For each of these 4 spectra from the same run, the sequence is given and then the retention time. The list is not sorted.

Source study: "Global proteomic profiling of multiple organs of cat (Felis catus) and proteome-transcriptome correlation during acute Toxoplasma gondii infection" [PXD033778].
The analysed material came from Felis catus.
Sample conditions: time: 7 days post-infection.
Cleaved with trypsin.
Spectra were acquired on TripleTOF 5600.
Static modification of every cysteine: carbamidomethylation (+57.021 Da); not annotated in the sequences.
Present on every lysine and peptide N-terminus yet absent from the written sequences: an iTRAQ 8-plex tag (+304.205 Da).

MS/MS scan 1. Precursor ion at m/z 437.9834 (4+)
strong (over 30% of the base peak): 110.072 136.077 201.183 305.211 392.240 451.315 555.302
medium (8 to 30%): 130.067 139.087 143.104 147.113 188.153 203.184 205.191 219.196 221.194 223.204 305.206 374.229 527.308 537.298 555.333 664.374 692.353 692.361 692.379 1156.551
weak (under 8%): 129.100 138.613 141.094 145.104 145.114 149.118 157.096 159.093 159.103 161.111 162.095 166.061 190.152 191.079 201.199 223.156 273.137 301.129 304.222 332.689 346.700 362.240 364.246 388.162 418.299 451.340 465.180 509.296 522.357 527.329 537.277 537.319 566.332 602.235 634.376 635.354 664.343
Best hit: SYHYWDAAK
Confidence: high, 99%
Matched peaks:
110.072	immonium H
136.077	immonium Y
159.093	immonium W
301.129	internal YH
305.211	tag ion
364.246	a1
392.240	b1
451.315	y1
522.357	y2
527.308	a2
537.298	b2-18
555.302	b2
602.235	internal HYWD
664.374	a3
692.361	b3
Eluted at 26.4 min

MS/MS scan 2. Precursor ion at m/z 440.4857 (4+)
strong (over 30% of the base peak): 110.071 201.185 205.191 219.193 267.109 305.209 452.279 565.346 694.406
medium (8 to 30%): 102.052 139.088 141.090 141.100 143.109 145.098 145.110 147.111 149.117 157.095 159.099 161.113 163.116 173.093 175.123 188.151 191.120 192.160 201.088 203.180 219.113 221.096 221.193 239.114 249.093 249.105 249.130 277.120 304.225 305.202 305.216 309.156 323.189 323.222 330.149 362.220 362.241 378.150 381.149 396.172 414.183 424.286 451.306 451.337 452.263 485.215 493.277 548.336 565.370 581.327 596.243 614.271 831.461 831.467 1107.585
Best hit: FEAFEHENK
Confidence: high, 99%
Matched peaks:
110.071	immonium H
305.216	tag ion
424.286	a1
452.279	b1
548.336	y2-17
565.370	y2
581.327	b2
694.406	y3
831.461	y4
1107.585	y6
Eluted at 30.7 min

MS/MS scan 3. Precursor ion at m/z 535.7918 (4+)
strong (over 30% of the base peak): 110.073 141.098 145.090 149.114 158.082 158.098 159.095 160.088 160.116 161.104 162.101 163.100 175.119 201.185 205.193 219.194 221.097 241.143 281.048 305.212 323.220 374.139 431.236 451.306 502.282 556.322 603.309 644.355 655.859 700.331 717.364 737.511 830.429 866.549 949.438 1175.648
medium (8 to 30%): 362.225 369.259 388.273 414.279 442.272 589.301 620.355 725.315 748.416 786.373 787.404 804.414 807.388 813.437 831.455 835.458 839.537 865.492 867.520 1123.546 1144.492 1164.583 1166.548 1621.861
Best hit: KEPM(ox)EALNTAQGAR
Confidence: high, 99%
Matched peaks:
175.119	y1
305.212	tag ion
369.259	b1(2+)
374.139	internal EPM(ox)
431.236	y4
502.282	y5
603.309	y6
620.355	b5(2+)
655.859	b6(2+)
700.331	y7-17
717.364	y7
737.511	b1
813.437	y8-17
866.549	b2
1621.861	b9-17
Eluted at 17.9 min

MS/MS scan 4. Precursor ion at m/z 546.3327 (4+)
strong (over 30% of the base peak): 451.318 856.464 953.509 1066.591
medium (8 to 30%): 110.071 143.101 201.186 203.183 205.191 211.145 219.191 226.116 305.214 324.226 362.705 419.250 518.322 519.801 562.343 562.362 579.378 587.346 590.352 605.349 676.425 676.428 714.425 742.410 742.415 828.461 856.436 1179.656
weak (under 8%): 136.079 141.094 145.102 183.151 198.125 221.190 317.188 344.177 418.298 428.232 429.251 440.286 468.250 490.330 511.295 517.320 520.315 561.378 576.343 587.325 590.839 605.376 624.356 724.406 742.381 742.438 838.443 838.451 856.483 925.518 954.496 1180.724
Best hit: NVSHNPLLLLTPQK
Confidence: high, 99%
Matched peaks:
110.071	immonium H
211.145	internal PL
305.214	tag ion
324.226	internal PLL
362.705	b4-18(2+)
419.250	b1
451.318	y1
468.250	b6-18(2+)
490.330	a2
518.322	b2
562.343	y2-17
579.378	y2
587.346	b3-18
590.352	b8(2+)
605.349	b3
676.428	y3
724.406	b4-18
742.415	b4
828.461	a5
838.451	b5-18
856.464	b5
925.518	a6
953.509	b6
1066.591	b7
1179.656	b8
Eluted at 38.9 min